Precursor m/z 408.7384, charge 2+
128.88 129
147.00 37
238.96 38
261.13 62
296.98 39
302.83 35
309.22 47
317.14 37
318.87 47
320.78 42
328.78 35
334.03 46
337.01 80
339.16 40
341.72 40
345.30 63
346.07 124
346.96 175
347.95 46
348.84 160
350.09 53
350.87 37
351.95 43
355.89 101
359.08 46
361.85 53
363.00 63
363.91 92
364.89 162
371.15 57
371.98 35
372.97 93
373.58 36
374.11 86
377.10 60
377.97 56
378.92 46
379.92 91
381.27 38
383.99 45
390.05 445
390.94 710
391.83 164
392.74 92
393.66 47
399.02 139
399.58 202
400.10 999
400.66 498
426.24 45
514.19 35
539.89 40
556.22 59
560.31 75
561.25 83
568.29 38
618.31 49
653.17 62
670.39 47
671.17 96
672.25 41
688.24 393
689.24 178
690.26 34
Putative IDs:
1) KQLGAGSR 65%
Precursor neutral mass: 815.462 Da
Assigned peaks:
128.88 129 ?
147.00 37 ?
238.96 38 b2-18
261.13 62 ?
296.98 39 ?
302.83 35 ?
309.22 47 ?
317.14 37 ?
318.87 47 ?
320.78 42 ?
328.78 35 ?
334.03 46 ?
337.01 80 ?
339.16 40 ?
341.72 40 ?
345.30 63 ?
346.07 124 ?
346.96 175 ?
347.95 46 ?
348.84 160 ?
350.09 53 ?
350.87 37 ?
351.95 43 ?
355.89 101 ?
359.08 46 ?
361.85 53 ?
363.00 63 ?
363.91 92 ?
364.89 162 ?
371.15 57 ?
371.98 35 ?
372.97 93 ?
373.58 36 ?
374.11 86 ?
377.10 60 ?
377.97 56 ?
378.92 46 ?
379.92 91 ?
381.27 38 ?
383.99 45 ?
390.05 445 y4
390.94 710 ?
391.83 164 ?
392.74 92 ?
393.66 47 ?
399.02 139 ?
399.58 202 ?
400.10 999 prec-18^2
400.66 498 prec-17^2
426.24 45 ?
514.19 35 ?
539.89 40 ?
556.22 59 ?
560.31 75 y6
561.25 83 ?
568.29 38 ?
618.31 49 ?
653.17 62 ?
670.39 47 ?
671.17 96 y7-17
672.25 41 y7-17 13C
688.24 393 y7
689.24 178 y7 13C
690.26 34 ?

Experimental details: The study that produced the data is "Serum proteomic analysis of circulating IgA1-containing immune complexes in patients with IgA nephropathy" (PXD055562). The sample derives from Homo sapiens. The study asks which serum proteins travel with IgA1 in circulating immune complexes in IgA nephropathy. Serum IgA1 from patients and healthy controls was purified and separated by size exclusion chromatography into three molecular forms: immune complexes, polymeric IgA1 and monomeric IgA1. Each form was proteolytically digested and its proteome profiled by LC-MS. Recorded for this sample: material: blood serum; extract: polymeric IgA1 fraction. Digestion protease: trypsin. Which instrument? LTQ Orbitrap Velos. Fragments were measured at unit resolution, so match them within 0.5 m/z.